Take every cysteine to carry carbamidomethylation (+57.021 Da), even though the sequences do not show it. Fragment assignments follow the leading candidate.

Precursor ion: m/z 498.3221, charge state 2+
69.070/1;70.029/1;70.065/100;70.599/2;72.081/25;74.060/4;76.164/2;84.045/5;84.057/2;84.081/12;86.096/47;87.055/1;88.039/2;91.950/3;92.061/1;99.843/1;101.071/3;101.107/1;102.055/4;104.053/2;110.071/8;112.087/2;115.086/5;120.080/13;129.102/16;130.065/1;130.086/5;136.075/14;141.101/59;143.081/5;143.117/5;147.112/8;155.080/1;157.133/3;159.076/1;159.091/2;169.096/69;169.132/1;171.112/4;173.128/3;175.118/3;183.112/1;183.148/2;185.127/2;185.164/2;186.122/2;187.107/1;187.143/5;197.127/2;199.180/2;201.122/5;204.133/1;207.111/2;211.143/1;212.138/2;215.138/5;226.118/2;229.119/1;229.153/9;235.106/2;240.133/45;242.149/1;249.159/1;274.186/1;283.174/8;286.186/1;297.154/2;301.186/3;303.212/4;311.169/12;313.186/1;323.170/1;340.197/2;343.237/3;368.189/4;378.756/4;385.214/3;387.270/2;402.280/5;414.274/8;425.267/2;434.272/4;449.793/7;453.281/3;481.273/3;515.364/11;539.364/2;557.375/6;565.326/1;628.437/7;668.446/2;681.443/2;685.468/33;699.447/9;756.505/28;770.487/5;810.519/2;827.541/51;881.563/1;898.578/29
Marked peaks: y1+ +K at 147.112; y2+ +R at 303.212; y3+ +V at 402.280; y4+ +L at 515.364; y6+ +GL at 685.468; y6++ at 343.237; y7+ +A at 756.505; y7++ at 378.756; y8+ +A at 827.541; y8++ at 414.274; y9+ +A at 898.578; y9++ at 449.793; b2+ +PA at 169.096; b3+ +A at 240.133; b4+ +A at 311.169; b5+ +G at 368.189; b6+ +L at 481.273; b9++ +LVR at 425.267; y1-H2O+ at 129.102; y1-NH3+ at 130.086; y2-NH3+ at 286.186; y6-NH3+ at 668.446; y8-NH3+ at 810.519; a2+ at 141.101; a3+ at 212.138; a4+ at 283.174; a5+ at 340.197; a6+ at 453.281; int. AA-CO at 115.086; int. AA at 143.081; int. GL-CO at 143.117; int. GL at 171.112; int. AGL at 242.149; int. AAGL at 313.186; imm(P) at 70.065; imm(V) at 72.081; imm(K-NH3) at 84.081; imm(L/I) at 86.096; imm(K) at 101.107; imm(R-NH3) at 112.087
Interpretation: PAAAGLLVRK, 0.99
Modifications: none; Mass error: +0.9 ppm; Explained intensity: 78%; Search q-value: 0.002; Observed mass: 994.630 Da; Termini: one end was not made by the enzyme; Residues whose order the peaks leave open: none

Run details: Recorded for this sample: organism: Homo sapiens; material: dental calculus (archaeological). Proteolysis: trypsin. Instrument = Q Exactive Plus; fragmentation = HCD.